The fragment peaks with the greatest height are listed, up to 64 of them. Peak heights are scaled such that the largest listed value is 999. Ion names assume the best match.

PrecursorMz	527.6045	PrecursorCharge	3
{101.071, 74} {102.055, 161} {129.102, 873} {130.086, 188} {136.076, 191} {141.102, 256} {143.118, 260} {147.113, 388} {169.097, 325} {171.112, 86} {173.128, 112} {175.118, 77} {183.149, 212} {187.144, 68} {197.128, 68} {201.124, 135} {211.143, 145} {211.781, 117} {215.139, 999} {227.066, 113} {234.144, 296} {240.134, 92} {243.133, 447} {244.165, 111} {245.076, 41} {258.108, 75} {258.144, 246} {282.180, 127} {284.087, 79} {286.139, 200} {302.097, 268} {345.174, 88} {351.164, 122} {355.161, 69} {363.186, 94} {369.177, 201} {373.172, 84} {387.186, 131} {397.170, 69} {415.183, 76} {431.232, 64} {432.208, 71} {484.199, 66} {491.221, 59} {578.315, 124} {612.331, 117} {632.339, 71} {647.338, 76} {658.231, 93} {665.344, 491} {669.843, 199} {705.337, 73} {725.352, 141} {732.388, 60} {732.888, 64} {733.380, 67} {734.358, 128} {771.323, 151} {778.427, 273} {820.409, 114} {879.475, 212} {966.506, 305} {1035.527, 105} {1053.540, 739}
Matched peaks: 147.113: y1, 234.144: y2, 363.186: y3, 578.315: y5, 665.344: y6, 778.427: y7, 879.475: y8, 966.506: y9, 1053.540: y10, 612.331: y12++, 669.843: y13++, 734.358: y14++, 243.133: b2, 415.183: b4, 129.102: y1-H2O, 130.086: y1-NH3, 345.174: y3-H2O, 647.338: y6-H2O, 431.232: y8-H2O++, 1035.527: y10-H2O, 725.352: y14-H2O++, 397.170: b4-H2O, 215.139: a2, 387.186: a4, 143.118: int GI-CO, 171.112: int GI, 173.128: int IS-CO, 201.124: int IS, 227.066: int ED-H2O, 240.134: int KE-H2O, 245.076: int ED, 258.144: int KE, 284.087: int EDG-H2O, 286.139: int DGI, 302.097: int EDG, 373.172: int DGIS, 432.208: int SSKE, 102.055: Imm-E
Best candidate: IEDGISSTLSSKESK (confidence 99%)
PTMs: none
Calculated mass: 1579.7941 Da
Precursor mass error: -1.5 ppm
Cleavages seen: 13 of 14
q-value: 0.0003
From protein: Leucine zipper protein 1 (Luzp1, Q8R4U7)
Protein's organism: Mus musculus
Stretches of unproven order: S11-K12

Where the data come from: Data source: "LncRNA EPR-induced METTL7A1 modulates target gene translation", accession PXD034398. This one is from Mus musculus. Digestion enzyme: trypsin. Instrument used: Q Exactive.